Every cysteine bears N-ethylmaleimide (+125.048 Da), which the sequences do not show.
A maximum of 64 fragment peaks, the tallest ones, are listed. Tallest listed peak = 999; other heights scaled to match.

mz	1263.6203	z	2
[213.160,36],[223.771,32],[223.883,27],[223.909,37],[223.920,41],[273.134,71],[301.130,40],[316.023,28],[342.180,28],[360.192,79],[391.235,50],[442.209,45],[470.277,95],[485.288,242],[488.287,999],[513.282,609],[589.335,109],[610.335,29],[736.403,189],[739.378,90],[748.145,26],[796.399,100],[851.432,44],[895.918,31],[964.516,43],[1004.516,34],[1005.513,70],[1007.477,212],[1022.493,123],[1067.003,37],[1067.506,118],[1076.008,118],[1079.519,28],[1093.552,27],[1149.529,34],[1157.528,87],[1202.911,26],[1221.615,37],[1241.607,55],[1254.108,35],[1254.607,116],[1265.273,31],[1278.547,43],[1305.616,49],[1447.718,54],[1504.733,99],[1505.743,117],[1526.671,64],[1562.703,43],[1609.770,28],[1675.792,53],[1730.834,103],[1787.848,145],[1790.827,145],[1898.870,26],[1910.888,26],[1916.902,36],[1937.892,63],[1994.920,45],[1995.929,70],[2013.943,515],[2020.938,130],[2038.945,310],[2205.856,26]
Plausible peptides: {"VIYHPEGPEGPEQELDFTPPFK": "99%"}
Mods: none
Formula: C118H168N26O36
Error: +5.8 ppm
Bonds covered: 16 of 21
Precursor neutral mass: 2525.226 Da
Order taken from the database: V1-I2, P8-E9, P11-E12, P20-K22
Matched peaks:
391.24	y_3
488.29	y_4
589.34	y_5
736.40	y_6
851.43	y_7
964.52	y_8
1093.55	y_9
1221.62	y_10
1447.72	y_12
1504.73	y_13
1730.83	y_15
1787.85	y_16
1916.90	y_17
2013.94	y_18
1007.48	y_18 2+
1076.01	y_19 2+
1157.53	y_20 2+
213.16	b_2
513.28	b_4
610.34	b_5
739.38	b_6
796.40	b_7
1022.49	b_9
1079.52	b_10
1305.62	b_12
1562.70	b_14
1675.79	b_15
1790.83	b_16
895.92	b_16 2+
1937.89	b_17
2038.95	b_18
470.28	y_4-H2O
1898.87	y_17-H2O
1995.93	y_18-H2O
1067.00	y_19-H2O 2+
2020.94	b_18-H2O
485.29	a_4
1254.61	precursor-H2O 2+
273.13	internal YH-CO
301.13	internal YH
342.18	internal PPF
1505.74	y_13 isotope

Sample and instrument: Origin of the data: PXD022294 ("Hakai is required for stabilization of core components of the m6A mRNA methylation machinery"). Sample species: Drosophila melanogaster. Conditions of this sample: strain: S2R+; material: cells; silac mix: Hakai knockdown (heavy) vs lacZ control knockdown (light), forward. The peptides come from proteins digested with trypsin. Note that the data were acquired on Q Exactive Plus with HCD fragmentation.